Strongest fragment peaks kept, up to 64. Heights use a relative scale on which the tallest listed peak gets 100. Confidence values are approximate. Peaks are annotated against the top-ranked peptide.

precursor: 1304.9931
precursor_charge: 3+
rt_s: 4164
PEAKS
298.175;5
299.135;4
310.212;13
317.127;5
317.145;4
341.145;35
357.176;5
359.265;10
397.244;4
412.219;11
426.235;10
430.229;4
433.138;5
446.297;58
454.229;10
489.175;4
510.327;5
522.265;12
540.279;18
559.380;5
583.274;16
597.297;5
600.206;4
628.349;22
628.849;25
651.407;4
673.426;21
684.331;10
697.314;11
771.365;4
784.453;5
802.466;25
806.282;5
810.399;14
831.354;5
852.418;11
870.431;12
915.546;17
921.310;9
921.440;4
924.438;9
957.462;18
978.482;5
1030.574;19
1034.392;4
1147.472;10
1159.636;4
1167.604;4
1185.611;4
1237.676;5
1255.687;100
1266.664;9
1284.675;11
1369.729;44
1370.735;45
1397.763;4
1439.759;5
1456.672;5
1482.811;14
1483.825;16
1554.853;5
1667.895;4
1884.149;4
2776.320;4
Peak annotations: 298.18 = internal SPL | 299.14 = b4-H2O+ | 310.21 = internal PLV | 317.13 = internal MNA | 317.15 = b4+ | 341.15 = internal PQD | 357.18 = internal QDI | 359.27 = y3+ | 397.24 = internal VSPL | 412.22 = b5-H2O+ | 430.23 = b5+ | 433.14 = internal DGME | 446.30 = y4+ | 454.23 = internal PQDI | 540.28 = b7-H2O+ | 559.38 = y5+ | 583.27 = internal PQDIE | 597.30 = b8-H2O+ | 628.35 = y11++ | 628.85 = y11++ isotope | 651.41 = internal PLVLID | 673.43 = y6+ | 684.33 = b9-H2O+ | 697.31 = internal PQDIEN | 771.37 = b10-H2O+ | 784.45 = y7-H2O+ | 802.47 = y7+ | 870.43 = b11-H2O+ | 915.55 = y8+ | 957.46 = b12-H2O+ | 1030.57 = y9+ | 1167.60 = b14-H2O+ | 1185.61 = b14+ | 1237.68 = y11-H2O+ | 1255.69 = y11+ | 1266.66 = b15-H2O+ | 1284.68 = b15+ | 1369.73 = y12+ | 1370.74 = y12+ isotope | 1397.76 = b16+ | 1482.81 = y13+ | 1483.83 = y13+ isotope | 1667.90 = y15+
Likeliest peptide: GTGTIGAGSSVSPLVLIDGMEGDMNALNPQDIENISVLK - 90%
Monoisotopic mass: 3911.9496 Da
Mass error: +2.0 ppm
Cleavages seen: 16 of 38
Order not fixed by the main ion series: G1-T4, G6-L14, I17-M24, N25-A26, P29-Q30, V37-K39

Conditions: Cleavage enzyme: trypsin. For these measurements the instrument was Q Exactive and fragmentation was done by HCD.